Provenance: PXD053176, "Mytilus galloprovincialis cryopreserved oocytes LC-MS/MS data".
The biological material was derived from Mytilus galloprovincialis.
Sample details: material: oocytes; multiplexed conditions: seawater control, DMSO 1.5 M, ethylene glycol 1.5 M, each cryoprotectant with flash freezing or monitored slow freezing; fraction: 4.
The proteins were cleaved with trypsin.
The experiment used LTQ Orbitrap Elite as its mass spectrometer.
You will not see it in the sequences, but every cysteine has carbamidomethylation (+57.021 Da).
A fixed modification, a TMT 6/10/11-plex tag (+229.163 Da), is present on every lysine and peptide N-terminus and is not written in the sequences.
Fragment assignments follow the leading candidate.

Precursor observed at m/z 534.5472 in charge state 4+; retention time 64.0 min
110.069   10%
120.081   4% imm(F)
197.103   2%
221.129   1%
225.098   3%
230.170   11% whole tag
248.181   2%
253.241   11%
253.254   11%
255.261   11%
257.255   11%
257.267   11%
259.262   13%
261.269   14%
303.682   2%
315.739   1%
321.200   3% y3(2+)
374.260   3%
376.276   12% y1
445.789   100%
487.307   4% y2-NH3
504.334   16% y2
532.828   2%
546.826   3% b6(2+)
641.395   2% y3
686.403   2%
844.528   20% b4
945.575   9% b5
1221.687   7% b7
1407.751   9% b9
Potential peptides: {"KAAN[Deamidated]TFEADSHQK": "probable, 95%"}
Error: -1.4 ppm | Backbone bonds with an ion: 8 of 12 | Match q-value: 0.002 | Source protein: Dolichyl-diphosphooligosaccharide--protein glycosyltransferase subunit 2 (MGAL_10B046486, A0A8B6DX16) | Neutral mass: 2134.160 Da | Stretches of unproven order: K1-N4, A8-D9